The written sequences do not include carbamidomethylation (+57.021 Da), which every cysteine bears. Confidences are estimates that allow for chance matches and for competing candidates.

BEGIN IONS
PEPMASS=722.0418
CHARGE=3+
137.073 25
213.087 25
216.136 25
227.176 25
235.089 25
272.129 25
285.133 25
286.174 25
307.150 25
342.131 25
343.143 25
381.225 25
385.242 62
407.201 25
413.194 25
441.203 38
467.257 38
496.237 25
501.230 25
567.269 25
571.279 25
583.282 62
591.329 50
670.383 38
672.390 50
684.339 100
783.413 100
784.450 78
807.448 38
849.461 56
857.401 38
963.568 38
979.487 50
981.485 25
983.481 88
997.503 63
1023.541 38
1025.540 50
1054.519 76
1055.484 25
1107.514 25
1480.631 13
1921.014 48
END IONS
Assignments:
583.282 y5+
684.339 y6+
783.413 y7+
983.481 y9+
1054.519 y10+
286.174 b3+
385.242 b4+
997.503 b10+
342.131 int PDE
Sequences that fit:
  VSVVPDEVATIAAEVTSFSSR 0.90
Modifications: none
Molecular formula: C94H154N24O34
Precursor mass error: -1.1 ppm
Explained intensity: 35%
Bonds covered: 8 of 20
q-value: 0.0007
Observed mass: 2163.104 Da
Residues whose order the peaks leave open: V1-V3, P5-T10, A13-E14, S17-R21

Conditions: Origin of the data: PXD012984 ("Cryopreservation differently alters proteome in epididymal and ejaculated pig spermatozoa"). Sampled organism(s): Sus scrofa domesticus. Conditions of this sample: material: spermatozoa. Digestion protease: trypsin. Tandem mass spectra were obtained on TripleTOF 5600.